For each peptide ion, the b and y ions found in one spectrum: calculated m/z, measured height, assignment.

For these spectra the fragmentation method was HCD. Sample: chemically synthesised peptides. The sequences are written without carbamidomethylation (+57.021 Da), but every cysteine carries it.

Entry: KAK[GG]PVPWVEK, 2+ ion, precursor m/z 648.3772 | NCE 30
147.1128|360 = y1
200.1394|60 = b2
276.1554|450 = y2
368.2292|110 = b6(2+)
375.2238|280 = y3
442.2773|699 = b3
461.2689|80 = b7(2+)
510.8031|170 = b8(2+)
548.8111|290 = y8(2+)
561.3031|60 = y4
575.3244|60 = b9(2+)
584.3297|110 = y9(2+)
638.3984|490 = b5
658.3559|839 = y5
757.4243|50 = y6
854.4771|999 = y7
921.5305|410 = b7
1020.5989|480 = b8
1096.6150|150 = y8
1149.6415|230 = b9
1167.6521|230 = y9

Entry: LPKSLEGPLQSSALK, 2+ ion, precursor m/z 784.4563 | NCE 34
147.1128|420 = y1
211.1441|320 = b2
260.1969|300 = y2
331.2340|110 = y3
339.2391|240 = b3
411.7396|30 = b8(2+)
418.2660|230 = y4
422.2504|30 = y8(2+)
426.2711|320 = b4
468.2816|30 = b9(2+)
505.2980|380 = y5
532.3110|70 = b10(2+)
539.3552|120 = b5
633.3566|250 = y6
668.3978|190 = b6
679.3879|390 = y13(2+)
725.4192|140 = b7
727.9143|649 = y14(2+)
822.4720|50 = b8
843.4935|380 = y8
900.5149|999 = y9
935.5560|70 = b9
1029.5575|509 = y10
1063.6146|30 = b10
1142.6416|380 = y11
1229.6736|869 = y12
1308.7158|140 = b13
1357.7686|310 = y13
1454.8213|40 = y14

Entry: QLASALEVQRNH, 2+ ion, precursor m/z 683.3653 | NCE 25
156.0768|999 = y1
242.1499|549 = b2
313.1870|280 = b3
400.2191|130 = b4
426.2208|110 = y3
471.2562|160 = b5
527.2755|190 = y9(2+)
554.2794|500 = y4
562.7940|500 = y10(2+)
653.3478|320 = y5
782.3904|500 = y6
895.4744|500 = y7
966.5115|290 = y8
1053.5436|480 = y9
1124.5807|589 = y10
1210.6538|320 = b11

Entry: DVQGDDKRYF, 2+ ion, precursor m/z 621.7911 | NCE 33
166.0863|40 = y1
215.1026|310 = b2
329.1496|40 = y2
343.1612|60 = b3
364.6899|80 = y5(2+)
450.7141|140 = y7(2+)
457.7200|50 = b8(2+)
485.2507|110 = y3
514.7434|210 = y8(2+)
564.2776|160 = y9(2+)
613.3456|739 = y4
728.3726|290 = y5
843.3995|90 = y6
900.4210|999 = y7
1028.4796|480 = y8

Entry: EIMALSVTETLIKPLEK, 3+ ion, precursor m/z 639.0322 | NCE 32
147.1128|200 = y1
243.1339|540 = b2
276.1554|129 = y2
374.1744|118 = b3
389.2395|35 = y3
445.2115|165 = b4
471.3051|118 = y8(2+)
486.2922|999 = y4
535.8264|94 = y9(2+)
586.3503|611 = y10(2+)
614.3872|529 = y5
635.8845|306 = y11(2+)
679.4005|964 = y12(2+)
727.4713|470 = y6
735.9425|611 = y13(2+)
771.4611|470 = y14(2+)
836.9813|364 = y15(2+)
840.5553|306 = y7
941.6030|482 = y8
1070.6456|294 = y9
1171.6932|681 = y10
1270.7617|118 = y11
1357.7937|153 = y12

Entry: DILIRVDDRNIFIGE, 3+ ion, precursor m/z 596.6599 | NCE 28
148.0604|240 = y1
205.0819|500 = y2
229.1183|80 = b2
318.1660|50 = y3
342.2024|10 = b3
465.2344|10 = y4
548.8091|10 = b9(2+)
605.8306|30 = b10(2+)
662.3726|220 = b11(2+)
667.3466|20 = y11(2+)
723.8886|120 = y12(2+)
735.9068|799 = b12(2+)
780.4307|579 = y13(2+)
792.4489|999 = b13(2+)
820.9596|430 = b14(2+)
825.4828|40 = b7
940.5098|20 = b8

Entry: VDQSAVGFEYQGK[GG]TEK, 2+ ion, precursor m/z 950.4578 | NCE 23
147.1128|20 = y1
215.1026|20 = b2
276.1554|30 = y2
343.1612|100 = b3
377.2031|110 = y3
430.1932|60 = b4
501.2303|310 = b5
600.2988|320 = b6
619.3409|20 = y4
657.3203|70 = b7
676.3624|160 = y5
700.3463|30 = y11(2+)
735.8648|40 = y12(2+)
779.3808|90 = y13(2+)
804.3887|180 = b8
843.4101|230 = y14(2+)
877.4050|30 = b15(2+)
900.9236|80 = y15(2+)
933.4312|90 = b9
967.4843|230 = y7
1096.5270|310 = y8
1224.5531|50 = b11
1243.5953|170 = y9
1281.5746|10 = b12
1300.6168|999 = y10
1399.6852|350 = y11
1470.7223|90 = y12
1523.7125|40 = b13
1557.7544|60 = y13
1753.8027|10 = b15

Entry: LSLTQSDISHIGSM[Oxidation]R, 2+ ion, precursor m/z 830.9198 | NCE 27
175.1190|125 = y1
201.1234|250 = b2
314.2074|75 = b3
409.1864|75 = y3
415.2551|300 = b4
466.2079|999 = y4
543.3137|125 = b5
559.7666|75 = y10(2+)
579.2919|350 = y5
623.7959|225 = y11(2+)
674.3197|924 = y12(2+)
716.3508|450 = y6
730.8618|549 = y13(2+)
745.3727|275 = b7
774.3777|375 = y14(2+)
803.3829|749 = y7
916.4669|400 = y8
1031.4939|400 = y9
1082.5476|275 = b10
1118.5259|749 = y10
1195.6317|475 = b11
1246.5845|400 = y11
1252.6532|75 = b12
1347.6321|250 = y12

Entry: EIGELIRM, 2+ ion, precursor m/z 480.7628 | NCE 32
150.0583|40 = y1
243.1339|50 = b2
300.1554|80 = b3
306.1594|180 = y2
419.2435|230 = y3
532.3276|519 = y4
661.3702|70 = y5
718.3916|999 = y6
831.4757|20 = y7

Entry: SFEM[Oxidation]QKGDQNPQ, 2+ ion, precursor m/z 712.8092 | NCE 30
147.0764|120 = y1
235.1077|50 = b2
244.1292|999 = y2
358.1721|40 = y3
364.1503|30 = b3
511.1857|20 = b4
534.2267|10 = b9(2+)
591.2482|20 = b10(2+)
639.2443|30 = b5
786.3741|20 = y7
824.3607|20 = b7
939.3876|30 = b8
1061.4680|20 = y9
1067.4463|50 = b9
1181.4891|170 = b10